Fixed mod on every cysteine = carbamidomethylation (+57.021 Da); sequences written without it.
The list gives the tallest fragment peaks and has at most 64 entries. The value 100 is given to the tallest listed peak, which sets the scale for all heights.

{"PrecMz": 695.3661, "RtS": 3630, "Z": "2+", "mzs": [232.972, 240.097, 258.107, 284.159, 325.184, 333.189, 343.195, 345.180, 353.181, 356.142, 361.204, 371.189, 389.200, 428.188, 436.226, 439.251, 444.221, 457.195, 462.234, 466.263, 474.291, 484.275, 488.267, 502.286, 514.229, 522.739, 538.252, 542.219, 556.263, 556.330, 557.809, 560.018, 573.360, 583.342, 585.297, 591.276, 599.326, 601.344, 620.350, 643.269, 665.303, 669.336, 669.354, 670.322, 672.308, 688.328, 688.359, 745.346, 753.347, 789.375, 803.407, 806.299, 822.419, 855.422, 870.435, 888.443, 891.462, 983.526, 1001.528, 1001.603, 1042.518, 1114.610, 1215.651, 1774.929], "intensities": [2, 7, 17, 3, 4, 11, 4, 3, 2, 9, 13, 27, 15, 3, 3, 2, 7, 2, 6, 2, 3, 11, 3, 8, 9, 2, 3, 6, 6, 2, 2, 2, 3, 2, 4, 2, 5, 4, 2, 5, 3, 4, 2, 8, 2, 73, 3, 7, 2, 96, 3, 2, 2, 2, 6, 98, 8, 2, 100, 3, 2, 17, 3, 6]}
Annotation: 333.189 y(2); 462.234 y(3); 591.276 y(4); 688.328 y(5); 789.375 y(6); 888.443 y(7); 1001.528 y(8); 1114.610 y(9); 557.809 y(9)++; 1215.651 y(10); 389.200 b(4); 502.286 b(5); 444.221 y(3)-H2O; 670.322 y(5)-H2O; 870.435 y(7)-H2O; 599.326 y(10)-H2O++; 258.107 b(3)-H2O; 371.189 b(4)-H2O; 484.275 b(5)-H2O; 583.342 b(6)-H2O; 361.204 a(4); 474.291 a(5); 356.142 internal PEE; 542.219 internal PEEW
Best hit: SSTIIVTPEEWK
Certainty: high, 99%
Other candidates: none found
PTMs: none | Chemical formula: C63H100N14O21 | Calculated monoisotopic mass: 1388.7187 Da | Precursor error: -0.8 ppm | Explained intensity: 80% | Backbone bonds with an ion: 9 of 11 | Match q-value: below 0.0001 | Neutral mass: 1388.718 Da

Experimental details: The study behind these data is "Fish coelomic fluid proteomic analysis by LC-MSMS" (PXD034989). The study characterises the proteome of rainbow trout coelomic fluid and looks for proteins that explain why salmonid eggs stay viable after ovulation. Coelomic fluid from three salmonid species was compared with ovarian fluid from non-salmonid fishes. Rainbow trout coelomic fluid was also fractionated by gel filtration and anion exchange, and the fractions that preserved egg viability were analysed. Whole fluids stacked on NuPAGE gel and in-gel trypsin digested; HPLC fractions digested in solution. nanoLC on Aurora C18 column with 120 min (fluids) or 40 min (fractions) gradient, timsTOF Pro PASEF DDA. The peptides come from proteins digested with trypsin. Run on timsTOF Pro.